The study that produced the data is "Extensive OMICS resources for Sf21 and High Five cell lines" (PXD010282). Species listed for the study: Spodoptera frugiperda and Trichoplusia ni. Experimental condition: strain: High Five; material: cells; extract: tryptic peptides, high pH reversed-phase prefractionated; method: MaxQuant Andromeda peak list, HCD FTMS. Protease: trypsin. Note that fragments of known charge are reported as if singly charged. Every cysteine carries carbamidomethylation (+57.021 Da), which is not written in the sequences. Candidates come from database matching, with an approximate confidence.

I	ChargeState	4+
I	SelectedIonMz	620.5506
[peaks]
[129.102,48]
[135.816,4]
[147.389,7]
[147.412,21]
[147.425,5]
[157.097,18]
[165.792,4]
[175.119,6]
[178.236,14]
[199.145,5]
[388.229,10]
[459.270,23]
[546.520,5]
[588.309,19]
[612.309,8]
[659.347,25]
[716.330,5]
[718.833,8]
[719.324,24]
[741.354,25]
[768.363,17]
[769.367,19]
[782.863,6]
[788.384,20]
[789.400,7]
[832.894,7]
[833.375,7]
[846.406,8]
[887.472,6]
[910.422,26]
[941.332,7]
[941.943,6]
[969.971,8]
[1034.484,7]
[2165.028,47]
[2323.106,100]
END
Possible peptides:
- GVTGPEGHQLSRDEEVEAEAVNR (confident, 99%)
PTMs: none; Molecular formula: C101H163N33O40; Monoisotopic mass: 2478.1735 Da; Share of listed intensity explained: 64%; Bond coverage: 12 of 22; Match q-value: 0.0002; Observed mass: 2478.173 Da; Order not shown by the fragments: G1-V2, G7-E15, V21-N22
Peaks accounted for:
  175.119 y1
  388.229 y3
  459.270 y4
  588.309 y5
  659.347 y6
  788.384 y7
  887.472 y8
  969.971 y17^2
  1034.484 y18^2
  2165.028 y19
  741.354 y20^3
  2323.106 y21
  157.097 b2
  846.406 b16^2
  129.102 a2